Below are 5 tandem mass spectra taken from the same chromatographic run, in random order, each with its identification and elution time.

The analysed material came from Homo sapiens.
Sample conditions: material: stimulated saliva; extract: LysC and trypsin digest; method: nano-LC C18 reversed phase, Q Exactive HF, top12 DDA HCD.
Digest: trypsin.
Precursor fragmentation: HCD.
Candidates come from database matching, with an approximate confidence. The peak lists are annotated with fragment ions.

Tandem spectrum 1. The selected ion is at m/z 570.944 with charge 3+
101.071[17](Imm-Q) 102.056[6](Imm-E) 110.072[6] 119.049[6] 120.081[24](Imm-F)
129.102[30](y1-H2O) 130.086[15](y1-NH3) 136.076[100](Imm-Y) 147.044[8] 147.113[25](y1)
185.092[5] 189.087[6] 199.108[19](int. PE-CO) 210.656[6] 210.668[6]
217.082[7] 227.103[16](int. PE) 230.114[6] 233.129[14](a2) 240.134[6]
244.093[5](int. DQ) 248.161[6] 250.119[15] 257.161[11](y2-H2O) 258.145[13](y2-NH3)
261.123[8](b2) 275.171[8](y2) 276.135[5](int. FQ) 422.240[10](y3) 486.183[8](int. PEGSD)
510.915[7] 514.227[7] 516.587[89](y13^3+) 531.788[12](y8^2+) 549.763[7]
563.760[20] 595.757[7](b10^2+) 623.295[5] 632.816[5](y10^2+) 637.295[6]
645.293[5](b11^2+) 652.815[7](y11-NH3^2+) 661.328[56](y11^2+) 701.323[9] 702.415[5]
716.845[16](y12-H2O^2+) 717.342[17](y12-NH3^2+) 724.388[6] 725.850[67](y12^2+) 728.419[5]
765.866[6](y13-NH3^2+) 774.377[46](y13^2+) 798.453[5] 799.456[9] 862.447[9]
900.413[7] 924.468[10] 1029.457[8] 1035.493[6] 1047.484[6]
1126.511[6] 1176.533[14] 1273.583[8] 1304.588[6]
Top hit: YPEGSDQERQVFQK (secure, 99%)
Eluted at 58.6 min

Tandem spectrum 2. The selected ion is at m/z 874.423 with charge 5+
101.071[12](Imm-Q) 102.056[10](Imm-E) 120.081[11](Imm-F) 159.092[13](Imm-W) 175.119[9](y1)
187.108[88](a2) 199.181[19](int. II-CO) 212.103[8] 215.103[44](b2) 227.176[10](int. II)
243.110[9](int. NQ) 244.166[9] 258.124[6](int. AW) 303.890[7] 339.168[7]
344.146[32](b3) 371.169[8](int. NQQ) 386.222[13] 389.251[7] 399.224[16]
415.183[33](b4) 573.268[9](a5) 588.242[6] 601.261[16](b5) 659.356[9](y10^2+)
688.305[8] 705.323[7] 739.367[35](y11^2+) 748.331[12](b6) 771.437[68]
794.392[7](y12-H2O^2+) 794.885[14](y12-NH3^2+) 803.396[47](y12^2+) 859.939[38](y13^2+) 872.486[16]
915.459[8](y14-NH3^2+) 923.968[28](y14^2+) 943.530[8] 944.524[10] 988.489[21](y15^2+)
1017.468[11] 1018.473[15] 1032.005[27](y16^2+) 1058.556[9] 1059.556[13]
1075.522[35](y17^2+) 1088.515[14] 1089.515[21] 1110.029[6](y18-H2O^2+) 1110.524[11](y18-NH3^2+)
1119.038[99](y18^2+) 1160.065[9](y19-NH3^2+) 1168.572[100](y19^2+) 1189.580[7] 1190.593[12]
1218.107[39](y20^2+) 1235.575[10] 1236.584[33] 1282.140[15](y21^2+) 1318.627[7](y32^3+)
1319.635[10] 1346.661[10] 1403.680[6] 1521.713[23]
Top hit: DVEAWFNTQTEELNQQVVSSSEQLQC[+57.0215]C[+57.0215]QTEIIELRR (probable, 90%)
Eluted at 142.3 min

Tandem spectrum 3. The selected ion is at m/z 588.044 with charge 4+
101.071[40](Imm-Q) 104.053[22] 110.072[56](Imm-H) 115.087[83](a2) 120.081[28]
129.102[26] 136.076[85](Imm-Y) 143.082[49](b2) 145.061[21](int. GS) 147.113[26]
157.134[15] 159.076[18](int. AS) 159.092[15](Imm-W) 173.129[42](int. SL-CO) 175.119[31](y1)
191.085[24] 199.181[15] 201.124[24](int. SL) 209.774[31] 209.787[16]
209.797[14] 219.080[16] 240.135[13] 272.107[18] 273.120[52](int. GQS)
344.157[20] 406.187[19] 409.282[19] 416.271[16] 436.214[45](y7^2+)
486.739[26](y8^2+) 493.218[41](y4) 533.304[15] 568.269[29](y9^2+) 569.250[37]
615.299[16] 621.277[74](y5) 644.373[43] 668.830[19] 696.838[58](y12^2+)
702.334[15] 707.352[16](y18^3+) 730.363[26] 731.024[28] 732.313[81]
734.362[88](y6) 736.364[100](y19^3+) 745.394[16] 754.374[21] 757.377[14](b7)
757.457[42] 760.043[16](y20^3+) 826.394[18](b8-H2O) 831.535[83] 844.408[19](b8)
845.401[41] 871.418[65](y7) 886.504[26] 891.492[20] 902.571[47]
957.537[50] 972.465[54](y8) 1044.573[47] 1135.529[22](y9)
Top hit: AASWRGQSLGSLYTHLQGC[+57.0215]TR (secure, 99%)
Eluted at 106.2 min

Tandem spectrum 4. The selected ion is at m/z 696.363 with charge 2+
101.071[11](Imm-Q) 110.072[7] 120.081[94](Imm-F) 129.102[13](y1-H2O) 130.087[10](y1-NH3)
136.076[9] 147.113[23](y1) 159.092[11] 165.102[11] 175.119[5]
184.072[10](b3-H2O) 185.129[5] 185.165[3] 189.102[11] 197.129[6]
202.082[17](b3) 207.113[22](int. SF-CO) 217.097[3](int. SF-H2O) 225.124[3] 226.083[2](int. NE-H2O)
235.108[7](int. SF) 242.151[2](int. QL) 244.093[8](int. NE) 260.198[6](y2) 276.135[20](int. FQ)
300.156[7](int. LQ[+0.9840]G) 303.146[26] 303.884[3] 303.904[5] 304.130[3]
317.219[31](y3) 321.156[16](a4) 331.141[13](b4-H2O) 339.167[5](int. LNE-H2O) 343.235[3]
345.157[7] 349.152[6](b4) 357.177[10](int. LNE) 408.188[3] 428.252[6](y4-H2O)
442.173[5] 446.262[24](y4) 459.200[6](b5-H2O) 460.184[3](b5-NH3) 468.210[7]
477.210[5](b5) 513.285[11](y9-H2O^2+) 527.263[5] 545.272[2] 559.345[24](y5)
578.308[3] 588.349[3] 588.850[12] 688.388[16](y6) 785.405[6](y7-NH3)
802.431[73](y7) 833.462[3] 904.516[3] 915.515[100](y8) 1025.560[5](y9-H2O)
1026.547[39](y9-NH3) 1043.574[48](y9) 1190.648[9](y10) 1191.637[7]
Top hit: GGSFQLNELQ[+0.9840]GLK (secure, 99%)
Eluted at 124.8 min

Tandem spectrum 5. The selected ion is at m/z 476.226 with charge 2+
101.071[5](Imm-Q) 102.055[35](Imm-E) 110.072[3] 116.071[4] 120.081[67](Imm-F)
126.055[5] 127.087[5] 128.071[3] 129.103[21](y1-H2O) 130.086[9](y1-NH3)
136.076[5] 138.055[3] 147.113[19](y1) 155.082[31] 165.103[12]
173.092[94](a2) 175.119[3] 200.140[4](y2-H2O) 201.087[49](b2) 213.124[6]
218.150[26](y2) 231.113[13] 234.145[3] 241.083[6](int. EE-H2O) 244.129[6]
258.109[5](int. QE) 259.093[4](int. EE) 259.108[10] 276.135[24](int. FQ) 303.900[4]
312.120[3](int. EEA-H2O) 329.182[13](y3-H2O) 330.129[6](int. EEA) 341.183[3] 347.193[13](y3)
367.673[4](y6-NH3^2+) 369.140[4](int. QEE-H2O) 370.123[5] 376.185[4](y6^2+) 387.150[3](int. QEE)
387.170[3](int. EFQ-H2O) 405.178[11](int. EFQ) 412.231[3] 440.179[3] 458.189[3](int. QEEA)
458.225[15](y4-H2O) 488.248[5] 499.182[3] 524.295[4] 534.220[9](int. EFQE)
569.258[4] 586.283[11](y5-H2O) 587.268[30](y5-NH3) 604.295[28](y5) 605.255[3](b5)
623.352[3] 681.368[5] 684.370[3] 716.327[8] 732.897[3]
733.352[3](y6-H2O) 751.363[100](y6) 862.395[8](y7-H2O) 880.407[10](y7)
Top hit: AEFQEEAK (secure, 99%)
Eluted at 35.3 min